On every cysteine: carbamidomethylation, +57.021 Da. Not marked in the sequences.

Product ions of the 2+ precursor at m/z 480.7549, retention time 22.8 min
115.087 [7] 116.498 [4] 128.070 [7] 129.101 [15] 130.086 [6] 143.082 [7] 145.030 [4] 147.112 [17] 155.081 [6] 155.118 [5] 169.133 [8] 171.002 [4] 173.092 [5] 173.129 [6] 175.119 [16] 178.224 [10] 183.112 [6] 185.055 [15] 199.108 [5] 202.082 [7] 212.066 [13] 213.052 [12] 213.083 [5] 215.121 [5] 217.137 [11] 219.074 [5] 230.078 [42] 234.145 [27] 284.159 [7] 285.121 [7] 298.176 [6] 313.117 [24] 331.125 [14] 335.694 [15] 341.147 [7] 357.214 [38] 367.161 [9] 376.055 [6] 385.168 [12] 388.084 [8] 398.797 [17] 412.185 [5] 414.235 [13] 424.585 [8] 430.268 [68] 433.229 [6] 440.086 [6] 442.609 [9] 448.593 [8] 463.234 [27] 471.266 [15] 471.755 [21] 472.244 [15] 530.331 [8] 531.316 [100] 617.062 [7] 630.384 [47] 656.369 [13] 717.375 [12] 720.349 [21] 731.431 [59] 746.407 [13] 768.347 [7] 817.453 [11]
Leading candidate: DNTVTPVSK - 99%
Elemental formula: C40H69N11O16 | Intensity explained: 59% | Observed mass: 959.495 Da | Order not shown by the fragments: D1-N2, P6-V7
Fragment matches: 531.316: y5 | 430.268: y4 | 731.431: y7 | 630.384: y6 | 230.078: b2 | 357.214: y7-H2O²⁺ | 234.145: y2 | 313.117: b3-H2O | 471.755: prec-H2O²⁺ | 147.112: y1 | 129.101: y1-H2O | 472.244: prec-NH3²⁺ | 331.125: b3 | 414.235: y8-H2O²⁺ | 212.066: b2-H2O | 213.052: b2-NH3 | 284.159: int. PVS | 202.082: a2 | 298.176: int. VTP | 130.086: y1-NH3 | 412.185: b4-H2O | 199.108: int. TP

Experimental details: Enzyme used for proteolysis: trypsin. MS/MS on Orbitrap Fusion Lumos, fragmentation by HCD.